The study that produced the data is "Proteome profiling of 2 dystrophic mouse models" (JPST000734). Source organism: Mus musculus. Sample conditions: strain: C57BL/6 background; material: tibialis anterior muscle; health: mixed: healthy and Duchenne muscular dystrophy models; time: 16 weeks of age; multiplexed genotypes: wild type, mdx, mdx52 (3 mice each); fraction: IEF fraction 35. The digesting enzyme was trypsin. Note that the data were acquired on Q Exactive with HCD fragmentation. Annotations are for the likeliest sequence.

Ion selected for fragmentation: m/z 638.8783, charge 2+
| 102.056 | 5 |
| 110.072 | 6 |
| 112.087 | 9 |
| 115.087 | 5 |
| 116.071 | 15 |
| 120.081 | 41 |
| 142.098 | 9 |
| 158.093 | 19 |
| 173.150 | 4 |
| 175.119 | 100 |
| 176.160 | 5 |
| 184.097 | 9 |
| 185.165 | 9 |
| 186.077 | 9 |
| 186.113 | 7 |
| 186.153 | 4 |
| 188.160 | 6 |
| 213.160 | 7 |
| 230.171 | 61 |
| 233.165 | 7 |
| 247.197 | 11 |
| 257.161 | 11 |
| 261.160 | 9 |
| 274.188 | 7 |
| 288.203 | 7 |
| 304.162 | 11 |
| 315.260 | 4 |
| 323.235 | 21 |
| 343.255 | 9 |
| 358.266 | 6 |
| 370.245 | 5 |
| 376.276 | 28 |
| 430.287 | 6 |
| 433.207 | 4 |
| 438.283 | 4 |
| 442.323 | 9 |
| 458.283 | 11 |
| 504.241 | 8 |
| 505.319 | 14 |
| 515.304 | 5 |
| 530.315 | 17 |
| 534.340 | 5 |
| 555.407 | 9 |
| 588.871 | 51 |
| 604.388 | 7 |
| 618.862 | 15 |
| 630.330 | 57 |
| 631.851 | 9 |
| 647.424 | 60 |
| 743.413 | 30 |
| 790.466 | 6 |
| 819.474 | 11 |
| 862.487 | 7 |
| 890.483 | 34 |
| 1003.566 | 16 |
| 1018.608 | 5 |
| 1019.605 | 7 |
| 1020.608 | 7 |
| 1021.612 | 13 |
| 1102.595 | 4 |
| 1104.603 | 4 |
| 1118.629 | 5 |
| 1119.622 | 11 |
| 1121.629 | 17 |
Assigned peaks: 112.087 (Imm-R-NH3), 120.081 (Imm-F), 158.093 (y1-NH3), 175.119 (y1), 185.165 (internal LV-CO), 213.160 (internal LV), 230.171 (tag ion), 233.165 (internal IF-CO), 257.161 (y2-NH3), 261.160 (internal IF), 274.188 (y2), 370.245 (y3-NH3), 430.287 (a1), 433.207 (internal GDIF), 458.283 (b1), 515.304 (b2), 534.340 (y4), 630.330 (b3), 647.424 (y5), 743.413 (b4), 819.474 (y7), 862.487 (a5), 890.483 (b5), 1003.566 (b6)
Peptide: (+229.16)-K(+100.02)GDIFLVR, 0.90
Mods: a TMT 6/10/11-plex tag on the N-terminus and succinylation on K1 | Matched intensity: 57% | Cleavages seen: 7 of 7 | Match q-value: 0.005 | Observed mass: 1275.742 Da | Order not fixed by the main ion series: none